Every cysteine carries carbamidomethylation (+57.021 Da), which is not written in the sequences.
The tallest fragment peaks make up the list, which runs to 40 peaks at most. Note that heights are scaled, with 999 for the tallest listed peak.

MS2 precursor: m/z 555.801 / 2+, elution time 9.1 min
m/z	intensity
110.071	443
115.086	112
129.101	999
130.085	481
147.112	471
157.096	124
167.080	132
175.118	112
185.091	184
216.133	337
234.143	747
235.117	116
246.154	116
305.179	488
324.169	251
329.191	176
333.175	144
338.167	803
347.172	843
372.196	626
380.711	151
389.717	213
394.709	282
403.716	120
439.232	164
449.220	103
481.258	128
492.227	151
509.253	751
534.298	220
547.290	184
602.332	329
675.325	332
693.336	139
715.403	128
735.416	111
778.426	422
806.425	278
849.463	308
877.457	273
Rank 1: [Carbamyl]-ATRHPSIASK
Match confidence: 0.85
Alternative assignments: none
Formula: C46H79N17O15 | Source protein: Large ribosomal subunit protein uL23 (rplW, Q9L0D8) | Location: 2-11 | Species: Streptomyces coelicolor
Peaks accounted for:
  129.101 y1-H2O
  347.172 b6^2
  338.167 b6-H2O^2
  509.253 b4
  234.143 y2
  372.196 b3
  305.179 y3
  130.085 y1-NH3
  147.112 y1
  110.071 immonium H
  778.426 a7
  216.133 y2-H2O
  675.325 b6-H2O
  849.463 a8
  394.709 b7-H2O^2
  806.425 b7
  877.457 b8
  185.091 internal PS
  547.290 precursor-NH3^2
  439.232 b8^2
  492.227 b4-NH3
  693.336 b6
  167.080 internal PS-H2O
  481.258 a4
  157.096 internal PS-CO
  403.716 b7^2
  235.117 internal HP

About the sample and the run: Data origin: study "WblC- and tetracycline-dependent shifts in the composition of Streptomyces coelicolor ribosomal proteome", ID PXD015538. The analysed material came from Streptomyces coelicolor A3(2). The sample: strain: A3(2); material: 70S ribosome fraction; genotype: wblC deletion mutant; treatment: tetracycline; dose: 0.25 µg/ml; time: 2 h. The proteins were cleaved with trypsin. Measured on Q Exactive (HCD).